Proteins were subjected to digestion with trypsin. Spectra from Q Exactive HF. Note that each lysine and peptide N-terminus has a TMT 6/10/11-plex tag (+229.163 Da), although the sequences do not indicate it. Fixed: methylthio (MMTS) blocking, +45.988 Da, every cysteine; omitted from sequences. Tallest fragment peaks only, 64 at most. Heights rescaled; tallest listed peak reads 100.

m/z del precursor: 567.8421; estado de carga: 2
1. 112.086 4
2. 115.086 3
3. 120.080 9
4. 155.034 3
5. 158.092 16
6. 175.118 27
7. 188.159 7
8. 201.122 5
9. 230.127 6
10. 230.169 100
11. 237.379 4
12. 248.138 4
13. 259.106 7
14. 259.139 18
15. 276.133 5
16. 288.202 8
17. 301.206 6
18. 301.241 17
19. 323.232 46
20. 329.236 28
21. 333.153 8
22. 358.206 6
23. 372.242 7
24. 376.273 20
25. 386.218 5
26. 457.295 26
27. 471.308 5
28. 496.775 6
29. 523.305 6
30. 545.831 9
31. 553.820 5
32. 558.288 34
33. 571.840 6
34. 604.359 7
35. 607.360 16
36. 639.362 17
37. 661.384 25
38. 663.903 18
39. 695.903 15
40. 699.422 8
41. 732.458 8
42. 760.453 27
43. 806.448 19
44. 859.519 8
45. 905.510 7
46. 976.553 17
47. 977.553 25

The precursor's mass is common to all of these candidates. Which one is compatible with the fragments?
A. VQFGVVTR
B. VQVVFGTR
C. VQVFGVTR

Option A, VQFGVVTR.

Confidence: near certain, 99%
Annotated peaks: {"immonium R-NH3": 112.086, "immonium F": 120.080, "y(1)-NH3+": 158.092, "y(1)+": 175.118, "intact tag": 230.169, "y(2)-NH3+": 259.139, "a(1)+": 301.241, "b(1)+": 329.236, "internal QFG": 333.153, "y(3)-NH3+": 358.206, "b(2)+": 457.295, "b(3)+": 604.359, "b(4)+": 661.384, "a(5)+": 732.458, "b(5)+": 760.453, "y(7)+": 806.448, "b(6)+": 859.519}